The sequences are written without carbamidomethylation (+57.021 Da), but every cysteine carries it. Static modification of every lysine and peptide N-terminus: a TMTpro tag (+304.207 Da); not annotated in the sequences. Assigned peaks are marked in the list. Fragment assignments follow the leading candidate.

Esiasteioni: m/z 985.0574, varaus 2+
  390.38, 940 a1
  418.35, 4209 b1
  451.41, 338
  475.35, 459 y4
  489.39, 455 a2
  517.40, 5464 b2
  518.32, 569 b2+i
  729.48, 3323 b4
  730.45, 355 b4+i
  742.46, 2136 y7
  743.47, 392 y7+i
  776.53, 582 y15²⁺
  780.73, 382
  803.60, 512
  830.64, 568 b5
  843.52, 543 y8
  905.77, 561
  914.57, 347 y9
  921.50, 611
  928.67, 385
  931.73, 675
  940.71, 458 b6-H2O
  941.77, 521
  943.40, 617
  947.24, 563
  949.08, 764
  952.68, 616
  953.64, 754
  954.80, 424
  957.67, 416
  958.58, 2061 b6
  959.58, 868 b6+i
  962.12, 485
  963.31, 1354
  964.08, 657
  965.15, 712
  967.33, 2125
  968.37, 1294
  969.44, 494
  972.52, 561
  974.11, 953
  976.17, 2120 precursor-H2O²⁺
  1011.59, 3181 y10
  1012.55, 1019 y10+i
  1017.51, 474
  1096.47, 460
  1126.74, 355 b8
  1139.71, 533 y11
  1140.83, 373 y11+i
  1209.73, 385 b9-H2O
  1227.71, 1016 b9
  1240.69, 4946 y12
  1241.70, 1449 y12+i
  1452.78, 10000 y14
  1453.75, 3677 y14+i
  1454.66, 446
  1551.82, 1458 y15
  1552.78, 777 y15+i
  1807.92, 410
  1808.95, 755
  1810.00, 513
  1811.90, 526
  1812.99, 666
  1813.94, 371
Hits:
  LVPDTQPATPAVSNVR - high, 99%
Modifications: only the fixed ones; Chemical formula: C80[13C]7H146N22[15N]2O27; Theoretical neutral mass: 1968.0965 Da; Mass error: +1.9 ppm; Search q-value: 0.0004

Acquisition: Taxon: Rattus norvegicus. The sample: material: neurointermediate lobe of pituitary; strain: Sprague Dawley; fraction: 10. Enzymatic digestion was performed using trypsin. The instrument in this experiment was Orbitrap Fusion Lumos; ions were fragmented by CID. The fragment scans are low resolution (about ±0.5 m/z).